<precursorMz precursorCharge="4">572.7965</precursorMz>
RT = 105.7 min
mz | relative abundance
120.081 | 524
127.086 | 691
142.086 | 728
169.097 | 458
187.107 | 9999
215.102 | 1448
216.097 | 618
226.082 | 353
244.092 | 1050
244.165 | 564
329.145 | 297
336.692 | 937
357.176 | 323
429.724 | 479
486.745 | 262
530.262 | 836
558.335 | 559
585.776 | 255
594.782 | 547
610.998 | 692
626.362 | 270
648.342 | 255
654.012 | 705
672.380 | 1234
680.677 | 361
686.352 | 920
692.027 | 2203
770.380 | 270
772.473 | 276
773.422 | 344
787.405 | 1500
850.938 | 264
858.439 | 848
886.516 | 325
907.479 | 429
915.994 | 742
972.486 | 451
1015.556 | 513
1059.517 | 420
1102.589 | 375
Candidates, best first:
1. DVNELLRFIESNADNGRTPK (confidence 99%)
Modifications: none
Theoretical neutral mass: 2287.1557 Da
Error: +0.5 ppm
Intensity explained: 84%
Cleavages seen: 11 of 19
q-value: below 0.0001
Precursor neutral mass: 2287.157 Da
Residues the ladder does not order: D1-V2, L5-I9, G16-T18, P19-K20
Peak annotations:
a2	187.107
y18+++	692.027
y7	787.405
b2	215.102
y6	672.380
int. NE	244.092
y6++	336.692
y8	858.439
y10++	530.262
y16++	915.994
y17+++	654.012
y16+++	610.998
int. NE-CO	216.097
y2	244.165
y5	558.335
y11++	594.782
immonium F	120.081
y8++	429.724
y9	972.486
y16-NH3++	907.479
y10	1059.517
int. NE-H2O	226.082
int. NEL	357.176
b3	329.145
y7-NH3	770.380
y15-NH3++	850.938
y9++	486.745
y11-H2O++	585.776

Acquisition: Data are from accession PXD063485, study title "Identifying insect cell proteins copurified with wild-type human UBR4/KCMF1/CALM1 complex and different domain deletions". The sample comes from Trichoplusia ni. Recorded for this sample: strain: High Five cells; material: purified recombinant human UBR4/KCMF1/CALM1 complex with copurified insect proteins; extract: HisTrap affinity and size-exclusion purification. Protein digestion was performed with trypsin. Note that the data were acquired on Orbitrap Exploris 480 with HCD fragmentation.